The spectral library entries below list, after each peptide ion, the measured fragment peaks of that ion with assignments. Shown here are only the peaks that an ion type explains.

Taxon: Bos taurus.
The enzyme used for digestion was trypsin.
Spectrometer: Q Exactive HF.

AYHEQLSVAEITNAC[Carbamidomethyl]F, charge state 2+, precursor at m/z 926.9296
110.072 29 Imm-H
287.135 20 internal TNA
354.156 45 b3-H2O
372.166 127 b3
400.216 21 internal ITNA
501.208 147 b4
629.263 247 b5
663.332 27 b12-NH3(2+)
742.346 396 b6
811.373 291 b7-H2O
829.380 263 b7
907.396 260 y8-H2O
910.441 495 b8-H2O
999.488 546 b9
1128.532 1000 b10
1241.591 239 b11
Probability: 0.99